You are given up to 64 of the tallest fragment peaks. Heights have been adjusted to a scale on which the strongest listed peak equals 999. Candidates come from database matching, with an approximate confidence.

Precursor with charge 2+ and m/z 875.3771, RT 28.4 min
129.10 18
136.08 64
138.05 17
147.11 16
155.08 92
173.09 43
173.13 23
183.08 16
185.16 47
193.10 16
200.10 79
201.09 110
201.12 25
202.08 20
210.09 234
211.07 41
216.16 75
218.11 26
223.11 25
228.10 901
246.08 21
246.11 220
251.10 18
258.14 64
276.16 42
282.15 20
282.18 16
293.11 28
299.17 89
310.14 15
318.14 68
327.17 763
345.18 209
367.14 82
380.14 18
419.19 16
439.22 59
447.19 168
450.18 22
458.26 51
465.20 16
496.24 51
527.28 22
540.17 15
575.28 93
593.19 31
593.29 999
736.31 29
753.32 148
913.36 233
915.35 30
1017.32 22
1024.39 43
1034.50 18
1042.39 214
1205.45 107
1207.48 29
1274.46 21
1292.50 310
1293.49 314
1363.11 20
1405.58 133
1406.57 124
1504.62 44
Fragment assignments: y(1) at 147.11 | y(2) at 276.16 | y(3) at 439.22 | y(4) at 496.24 | y(5) at 593.29 | y(6) at 753.32 | y(7) at 913.36 | y(8) at 1042.39 | y(9) at 1205.45 | y(10) at 1292.50 | y(11) at 1405.58 | y(12) at 1504.62 | b(2) at 246.11 | b(3) at 345.18 | b(4) at 458.26 | y(1)-H2O at 129.10 | y(2)-H2O at 258.14 | y(5)-H2O at 575.28 | y(8)-H2O at 1024.39 | y(10)-H2O at 1274.46 | b(2)-H2O at 228.10 | b(3)-H2O at 327.17 | b(5)-H2O at 527.28 | a(2) at 218.11 | int PG at 155.08 | int TV-CO at 173.13 | int TV at 201.12 | int SY-CO at 223.11 | int SY at 251.10 | int YE at 293.11 | int PGY at 318.14 | int SYE at 380.14 | int PGYE at 447.19 | immonium Y at 136.08 | y(10) M+1 at 1293.49
Sequence: [Carbamidomethyl]-STVISYEC[Carbamidomethyl]C[Carbamidomethyl]PGYEK 0.70
Observed mass: 1748.740 Da

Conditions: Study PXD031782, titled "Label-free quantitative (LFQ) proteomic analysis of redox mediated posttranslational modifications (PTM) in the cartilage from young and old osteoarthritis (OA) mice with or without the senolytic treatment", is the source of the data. Taxon: Mus musculus. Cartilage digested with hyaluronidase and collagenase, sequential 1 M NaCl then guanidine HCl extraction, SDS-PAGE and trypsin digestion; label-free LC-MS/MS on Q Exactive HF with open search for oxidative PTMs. Sample conditions: strain: C57BL/6; material: knee joint cartilage; health: osteoarthritis (anterior cruciate ligament transection). Protease for the digest: trypsin. MS instrument: Q Exactive HF.